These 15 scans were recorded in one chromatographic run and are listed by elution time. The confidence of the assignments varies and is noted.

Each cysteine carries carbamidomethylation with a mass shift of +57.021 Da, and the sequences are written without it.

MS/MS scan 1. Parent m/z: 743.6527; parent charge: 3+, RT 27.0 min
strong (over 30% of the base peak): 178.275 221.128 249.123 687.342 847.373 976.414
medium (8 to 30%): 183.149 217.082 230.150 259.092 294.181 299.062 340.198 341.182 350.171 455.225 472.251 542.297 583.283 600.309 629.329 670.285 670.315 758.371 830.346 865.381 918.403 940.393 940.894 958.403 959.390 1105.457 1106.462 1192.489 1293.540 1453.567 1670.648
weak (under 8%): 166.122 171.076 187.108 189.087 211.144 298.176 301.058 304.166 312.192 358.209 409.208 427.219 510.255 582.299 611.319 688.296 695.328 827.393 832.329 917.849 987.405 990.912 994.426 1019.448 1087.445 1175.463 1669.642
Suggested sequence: no peptide assigned

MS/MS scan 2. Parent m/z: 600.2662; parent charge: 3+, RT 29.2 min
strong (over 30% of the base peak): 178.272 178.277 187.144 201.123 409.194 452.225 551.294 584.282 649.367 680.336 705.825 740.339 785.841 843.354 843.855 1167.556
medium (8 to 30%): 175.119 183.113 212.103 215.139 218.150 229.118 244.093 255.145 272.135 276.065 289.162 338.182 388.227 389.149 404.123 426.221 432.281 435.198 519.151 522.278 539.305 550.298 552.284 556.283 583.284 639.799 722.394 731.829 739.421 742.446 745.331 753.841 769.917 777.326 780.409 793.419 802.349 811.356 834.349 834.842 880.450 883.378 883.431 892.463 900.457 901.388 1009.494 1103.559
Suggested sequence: no reliable match

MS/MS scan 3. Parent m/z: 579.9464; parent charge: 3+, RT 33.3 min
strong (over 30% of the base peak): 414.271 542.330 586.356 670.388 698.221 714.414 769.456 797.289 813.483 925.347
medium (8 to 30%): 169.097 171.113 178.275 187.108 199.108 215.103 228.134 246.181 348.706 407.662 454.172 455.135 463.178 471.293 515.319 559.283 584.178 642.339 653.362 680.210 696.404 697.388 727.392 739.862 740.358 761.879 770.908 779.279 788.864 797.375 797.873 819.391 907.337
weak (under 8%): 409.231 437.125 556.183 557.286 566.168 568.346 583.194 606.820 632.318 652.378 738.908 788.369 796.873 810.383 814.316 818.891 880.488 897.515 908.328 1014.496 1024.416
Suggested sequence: VDSEENVQVQATPAVK + an aluminium ion in place of three protons (+23.958 Da) (site open)
Confidence: 90%
Fragment ions:
internal PA 169.097
internal AV 171.113
a2 187.108
internal TP 199.108
b2 215.103
internal VQ 228.134
y2 246.181
y7-H2O++ 348.706
y4 414.271
b4-H2O 437.125
b4 455.135
y5 515.319
a5 556.183
b5-H2O 566.168
y6-H2O 568.346
b5 584.178
y6 586.356
b6-H2O 680.210
y7-H2O 696.404
y7-NH3 697.388
b6 698.221
y7 714.414
b7-H2O 779.279
b7 797.289
y8 813.483
b8-H2O 907.337
b8-NH3 908.328
b8 925.347
b9 1024.416

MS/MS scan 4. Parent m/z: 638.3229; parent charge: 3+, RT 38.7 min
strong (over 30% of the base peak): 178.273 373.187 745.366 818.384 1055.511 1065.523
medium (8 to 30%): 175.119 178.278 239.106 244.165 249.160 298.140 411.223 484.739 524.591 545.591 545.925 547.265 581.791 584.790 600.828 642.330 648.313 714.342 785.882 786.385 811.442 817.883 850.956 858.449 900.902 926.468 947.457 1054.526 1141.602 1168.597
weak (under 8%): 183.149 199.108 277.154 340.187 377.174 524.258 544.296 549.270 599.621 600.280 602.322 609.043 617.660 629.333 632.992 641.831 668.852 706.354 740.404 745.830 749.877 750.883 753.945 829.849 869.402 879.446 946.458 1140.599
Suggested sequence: VRIQENAN[+0.9840]EIPTGSMPR
Confidence: 98%
Modified residues: deamidation on N8; Elemental formula: C79H133N25O28S; Calculated mass: 1911.9473 Da; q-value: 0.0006
Fragment ions:
y1 175.119
internal EIP 340.187
y7++ 373.187
y5 547.265
y6 648.313
b6 740.404
y7 745.366
b7 811.442
y8 858.449
b8 926.468
b9 1055.511
a10 1140.599
b10 1168.597

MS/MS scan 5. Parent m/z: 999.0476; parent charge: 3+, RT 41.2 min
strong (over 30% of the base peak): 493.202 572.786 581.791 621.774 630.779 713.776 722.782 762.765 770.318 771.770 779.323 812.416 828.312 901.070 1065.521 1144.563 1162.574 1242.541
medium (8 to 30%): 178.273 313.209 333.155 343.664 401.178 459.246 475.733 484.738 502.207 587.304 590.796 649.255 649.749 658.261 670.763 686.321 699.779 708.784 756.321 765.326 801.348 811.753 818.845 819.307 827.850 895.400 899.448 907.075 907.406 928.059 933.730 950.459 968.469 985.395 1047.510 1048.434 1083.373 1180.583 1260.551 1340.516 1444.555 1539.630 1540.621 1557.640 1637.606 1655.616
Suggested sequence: RREEDDS[+79.9663]DSENELPPS[+79.9663]S[+79.9663]PQQHFR
Confidence: 90%
Not ruled out: RREEDDSDS[+79.9663]ENELPPS[+79.9663]S[+79.9663]PQQHFR (confidence 5%)
Modified residues: phosphorylation on S7, phosphorylation on S16 and phosphorylation on S17; Elemental formula: C112H174N37O54P3; Calculated mass: 2994.1220 Da
Fragment ions (best match):
b2 313.209
b5++ 343.664
b6++ 401.178
y3 459.246
b8-H3PO4++ 493.202
y4 587.304
y10-H3PO4++ 621.774
b11-H3PO4++ 658.261
y10++ 670.763
b5 686.321
b12-H3PO4++ 722.782
b12-H2O++ 762.765
b12++ 771.770
b13-H3PO4++ 779.323
b6 801.348
y6 812.416
b13-H2O++ 819.307
b14-H3PO4++ 827.850
b13++ 828.312
b8-H3PO4 985.395
y8-H3PO4 1048.434
b8 1083.373
y10-H3PO4 1242.541
y10 1340.516
b12-H3PO4 1444.555
b13-H3PO4 1557.640
b13-H2O 1637.606
b13 1655.616

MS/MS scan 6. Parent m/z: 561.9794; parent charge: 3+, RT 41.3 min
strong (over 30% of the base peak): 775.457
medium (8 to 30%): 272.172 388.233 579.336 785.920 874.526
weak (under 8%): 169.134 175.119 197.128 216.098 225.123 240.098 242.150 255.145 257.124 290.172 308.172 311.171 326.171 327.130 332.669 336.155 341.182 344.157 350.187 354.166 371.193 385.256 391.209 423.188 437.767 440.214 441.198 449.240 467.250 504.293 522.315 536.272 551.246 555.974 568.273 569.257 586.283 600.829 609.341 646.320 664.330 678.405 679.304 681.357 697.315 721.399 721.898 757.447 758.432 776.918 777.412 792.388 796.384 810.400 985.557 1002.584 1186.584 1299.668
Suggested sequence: no reliable match

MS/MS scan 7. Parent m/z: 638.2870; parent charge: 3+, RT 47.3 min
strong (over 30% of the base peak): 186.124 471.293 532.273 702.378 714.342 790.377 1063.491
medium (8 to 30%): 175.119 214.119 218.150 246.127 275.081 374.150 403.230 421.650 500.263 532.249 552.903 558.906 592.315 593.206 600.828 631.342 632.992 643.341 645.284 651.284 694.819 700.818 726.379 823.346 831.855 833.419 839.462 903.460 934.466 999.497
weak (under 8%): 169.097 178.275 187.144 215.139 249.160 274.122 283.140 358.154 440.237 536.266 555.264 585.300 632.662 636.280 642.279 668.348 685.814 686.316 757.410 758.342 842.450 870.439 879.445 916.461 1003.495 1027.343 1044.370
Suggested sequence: LTT[+79.9663]EYGYSTFIDHQR via the M+2 peak
Confidence: 40%
Not ruled out: LTTEY[+79.9663]GYSTFIDHQR via the M+2 peak (confidence 25%); LTTEYGY[+79.9663]STFIDHQR via the M+2 peak (confidence 15%)
Fragment ions (best match):
y1 175.119
a2 187.144
b2 215.139
y3 440.237
y4 555.264
y5 668.348
y12++ 758.342
y7 916.461
y8 1003.495

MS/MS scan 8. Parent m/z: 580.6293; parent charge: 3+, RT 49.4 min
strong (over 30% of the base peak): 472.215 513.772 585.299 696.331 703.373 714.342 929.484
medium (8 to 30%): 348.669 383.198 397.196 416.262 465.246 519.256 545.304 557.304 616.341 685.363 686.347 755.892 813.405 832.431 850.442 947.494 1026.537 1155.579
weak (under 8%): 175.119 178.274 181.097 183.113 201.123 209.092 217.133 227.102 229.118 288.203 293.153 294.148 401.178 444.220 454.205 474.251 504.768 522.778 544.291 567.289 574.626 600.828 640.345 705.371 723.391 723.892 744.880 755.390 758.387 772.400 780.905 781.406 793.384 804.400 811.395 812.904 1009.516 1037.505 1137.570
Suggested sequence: RDEAIE[-18.0106]PPFSAEQLR
Confidence: 40%
Fragment ions:
y1 175.119
internal E[-18.0106]P-CO 181.097
internal E[-18.0106]P 209.092
y2 288.203
b5++ 293.153
b6++ 348.669
b7++ 397.196
b3 401.178
y3 416.262
a4 444.220
b4-H2O 454.205
y8-H2O++ 465.246
b4 472.215
y8++ 474.251
y9-H2O++ 513.772
b9++ 519.256
y9++ 522.778
y4 545.304
a5 557.304
b5-H2O 567.289
prec-H2O+++ 574.626
b5 585.299
y5 616.341
y6-H2O 685.363
y6-NH3 686.347
b6 696.331
y6 703.373
b7 793.384
y7-H2O 832.431
y7 850.442
y8-H2O 929.484
y8 947.494
a9 1009.516
y9-H2O 1026.537
b9 1037.505
y10-H2O 1137.570
y10 1155.579

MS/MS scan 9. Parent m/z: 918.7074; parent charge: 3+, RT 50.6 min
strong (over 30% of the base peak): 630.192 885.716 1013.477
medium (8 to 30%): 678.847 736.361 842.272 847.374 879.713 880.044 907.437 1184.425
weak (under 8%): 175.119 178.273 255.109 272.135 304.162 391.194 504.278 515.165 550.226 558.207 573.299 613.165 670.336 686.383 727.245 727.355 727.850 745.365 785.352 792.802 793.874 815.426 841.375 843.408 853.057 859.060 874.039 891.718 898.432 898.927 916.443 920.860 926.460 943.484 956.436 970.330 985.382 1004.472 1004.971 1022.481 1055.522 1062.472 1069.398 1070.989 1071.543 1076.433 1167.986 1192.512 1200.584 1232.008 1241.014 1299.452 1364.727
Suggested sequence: DRY[+79.9663]DPDQVDDREQQELS[+79.9663]LSER via the M+1 peak
Confidence: 99%
Modified residues: phosphorylation on Y3 and phosphorylation on S17; Elemental formula: C105H167N33O50P2; Calculated mass: 2752.1015 Da
Fragment ions:
y1 175.119
b2-NH3 255.109
b2 272.135
y2 304.162
y3 391.194
y4 504.278
b3 515.165
y5-H3PO4 573.299
b4-NH3 613.165
b4 630.192
y11-H3PO4++ 678.847
y6-H3PO4 686.383
b5 727.245
y12-H3PO4++ 736.361
y12++ 785.352
b12++ 792.802
y13-H3PO4++ 793.874
y7-H3PO4 815.426
b6 842.272
y14-H3PO4++ 843.408
prec-H3PO4+++ 885.716
y15-H3PO4++ 907.437
b14++ 920.860
y8-H3PO4 943.484
b7 970.330
b15++ 985.382
y17-H3PO4++ 1013.477
y17++ 1062.472
b8 1069.398
y18-H3PO4++ 1070.989
y9-H3PO4 1071.543
b17-H3PO4++ 1076.433
b9 1184.425
y19-H3PO4++ 1192.512
y10-H3PO4 1200.584
b20-H3PO4++ 1241.014
b10 1299.452

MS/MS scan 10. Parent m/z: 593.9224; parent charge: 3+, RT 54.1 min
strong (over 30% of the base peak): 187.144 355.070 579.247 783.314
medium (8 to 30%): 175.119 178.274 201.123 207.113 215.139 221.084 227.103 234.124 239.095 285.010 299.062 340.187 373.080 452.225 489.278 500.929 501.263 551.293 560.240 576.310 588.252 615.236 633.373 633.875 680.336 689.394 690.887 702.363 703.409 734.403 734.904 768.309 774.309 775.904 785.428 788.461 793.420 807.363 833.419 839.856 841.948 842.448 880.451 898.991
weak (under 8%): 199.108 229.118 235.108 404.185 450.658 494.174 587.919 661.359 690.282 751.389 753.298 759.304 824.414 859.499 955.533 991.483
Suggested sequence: TLGEMNSESLEVNYR with a calcium ion in place of two protons (+37.947 Da); the site is not settled
Confidence: 90%
Fragment ions:
y1 175.119
a2 187.144
b2 215.139
y3 452.225
y4 551.293
y14+++ 560.240
prec-H2O+++ 587.919
prec-NH3+++ 588.252
y5 680.336
y11++ 690.282
y13-H2O++ 774.309
y13++ 783.314
y6 793.420
y14++ 839.856
y7 880.451

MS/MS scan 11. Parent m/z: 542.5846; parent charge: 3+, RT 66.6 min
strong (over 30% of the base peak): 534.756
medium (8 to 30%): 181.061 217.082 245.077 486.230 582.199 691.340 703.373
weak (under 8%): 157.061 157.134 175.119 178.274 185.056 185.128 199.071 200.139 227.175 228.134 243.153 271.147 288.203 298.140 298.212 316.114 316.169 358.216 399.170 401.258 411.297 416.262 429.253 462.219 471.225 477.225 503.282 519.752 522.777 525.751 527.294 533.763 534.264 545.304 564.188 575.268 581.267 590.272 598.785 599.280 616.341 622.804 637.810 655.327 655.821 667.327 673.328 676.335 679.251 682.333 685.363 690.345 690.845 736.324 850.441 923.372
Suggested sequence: DEAIEPPFSAEQLR with an aluminium ion in place of three protons (+23.958 Da) (unlocalised)
Confidence: 90%
Fragment ions:
internal AI-CO 157.134
y1 175.119
internal AI 185.128
a2 217.082
b2 245.077
y2 288.203
b3 316.114
y3 416.262
y9++ 522.777
y4-H2O 527.294
y4 545.304
b5-H2O 564.188
b5 582.199
y10-H2O++ 590.272
y10++ 599.280
y5 616.341
y11++ 655.821
b6 679.251
y12-H2O++ 682.333
y6-H2O 685.363
y12++ 691.340
y6 703.373
y7 850.441
b8 923.372

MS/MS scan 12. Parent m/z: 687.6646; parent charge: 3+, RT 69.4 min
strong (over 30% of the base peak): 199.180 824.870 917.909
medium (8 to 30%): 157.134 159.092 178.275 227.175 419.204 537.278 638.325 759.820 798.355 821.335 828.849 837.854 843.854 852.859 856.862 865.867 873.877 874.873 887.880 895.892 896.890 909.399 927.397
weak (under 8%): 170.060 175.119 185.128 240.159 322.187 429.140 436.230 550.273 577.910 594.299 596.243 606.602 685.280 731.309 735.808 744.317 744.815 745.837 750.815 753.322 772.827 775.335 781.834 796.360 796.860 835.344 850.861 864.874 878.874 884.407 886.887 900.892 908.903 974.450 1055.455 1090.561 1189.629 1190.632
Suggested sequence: no reliable match

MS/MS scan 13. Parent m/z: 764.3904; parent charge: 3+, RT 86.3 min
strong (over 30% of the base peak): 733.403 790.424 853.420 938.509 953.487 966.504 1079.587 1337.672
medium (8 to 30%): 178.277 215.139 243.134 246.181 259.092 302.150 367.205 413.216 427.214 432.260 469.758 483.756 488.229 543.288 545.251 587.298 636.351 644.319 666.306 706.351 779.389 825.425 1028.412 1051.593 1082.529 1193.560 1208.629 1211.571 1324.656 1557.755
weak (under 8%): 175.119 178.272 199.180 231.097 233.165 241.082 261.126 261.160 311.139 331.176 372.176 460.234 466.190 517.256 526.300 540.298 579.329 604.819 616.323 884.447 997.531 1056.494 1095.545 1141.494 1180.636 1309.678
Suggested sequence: SRK[+42.0106]EYFLLEEYGPGFWVK via the M+1 peak
Confidence: 90%
Not ruled out: [+42.0106]-SRKEYFLLEEYGPGFWVK via the M+1 peak (confidence 5%)
Modified residues: acetylation on K3; Elemental formula: C111H156N24O29; Calculated mass: 2289.1470 Da; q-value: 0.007
Fragment ions (best match):
internal LE-CO 215.139
internal EE-CO 231.097
internal FL-CO 233.165
internal EE-H2O 241.082
internal LE 243.134
y2 246.181
internal EE 259.092
internal FL 261.160
internal PGF 302.150
internal YF 311.139
y6++ 367.205
internal LEE 372.176
b6++ 427.214
y3 432.260
b7++ 483.756
internal PGFW 488.229
b8++ 540.298
b4 543.288
y4 579.329
internal PGFWV 587.298
b9++ 604.819
y5 636.351
b5 706.351
y6 733.403
b12++ 779.389
y7 790.424
a6 825.425
b6 853.420
a7 938.509
y8 953.487
b7 966.504
a8 1051.593
b8 1079.587
y9 1082.529
a9 1180.636
y10-H2O 1193.560
b9 1208.629
y10 1211.571
a10 1309.678
y11 1324.656
b10 1337.672
b12 1557.755

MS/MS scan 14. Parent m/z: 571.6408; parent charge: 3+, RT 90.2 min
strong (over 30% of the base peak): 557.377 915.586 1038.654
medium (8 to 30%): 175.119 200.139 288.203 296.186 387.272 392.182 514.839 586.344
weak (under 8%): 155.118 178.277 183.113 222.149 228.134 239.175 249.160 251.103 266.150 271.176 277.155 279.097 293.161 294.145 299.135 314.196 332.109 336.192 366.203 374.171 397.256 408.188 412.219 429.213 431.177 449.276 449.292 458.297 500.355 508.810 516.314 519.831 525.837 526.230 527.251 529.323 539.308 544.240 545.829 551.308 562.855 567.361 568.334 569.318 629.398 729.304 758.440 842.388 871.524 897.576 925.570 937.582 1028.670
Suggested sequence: SEDVPSNILQ[+0.9840]LLQQK
Confidence: 70%
Fragment ions:
b3 332.109
b4 431.177
y4 516.314
y5 629.398
b7 729.304
y6 758.440
b8 842.388
y7 871.524

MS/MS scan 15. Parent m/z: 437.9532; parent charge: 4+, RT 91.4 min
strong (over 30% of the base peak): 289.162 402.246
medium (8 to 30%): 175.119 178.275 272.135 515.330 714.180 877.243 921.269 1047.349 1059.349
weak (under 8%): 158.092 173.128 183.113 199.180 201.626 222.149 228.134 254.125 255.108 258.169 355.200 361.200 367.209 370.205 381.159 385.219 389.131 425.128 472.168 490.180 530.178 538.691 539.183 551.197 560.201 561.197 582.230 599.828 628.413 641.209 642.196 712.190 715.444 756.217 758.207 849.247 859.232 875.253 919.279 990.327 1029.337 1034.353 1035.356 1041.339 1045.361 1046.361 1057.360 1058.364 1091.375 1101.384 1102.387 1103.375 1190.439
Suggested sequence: MPCTEDYLSLILNR with an aluminium ion in place of three protons (+23.958 Da) (unlocalised)
Confidence: 90%
Fragment ions:
y1-NH3 158.092
y1 175.119
y3++ 201.626
internal LN 228.134
y4++ 258.169
y2-NH3 272.135
y2 289.162
y3-NH3 385.219
b3 389.131
y3 402.246
b4-H2O 472.168
b4 490.180
y4 515.330
y5 628.413
y6 715.444
b6 758.207
b7 921.269
b8 1034.353
b8 13C 1035.356
b9-H2O 1103.375

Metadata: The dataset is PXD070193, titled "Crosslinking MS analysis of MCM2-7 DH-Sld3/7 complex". The sample derives from Saccharomyces cerevisiae. Conditions of this sample: run type: fraction series; material: purified MCM2-7 double hexamer-Sld3/Sld7 protein complex; treatment: BS3 crosslinking; dose: 5 mM BS3; extract: tryptic peptides, size exclusion enriched crosslinked peptides; fraction: SEC fraction 10. Protease for the digest: trypsin. These spectra were measured on Orbitrap Fusion Lumos.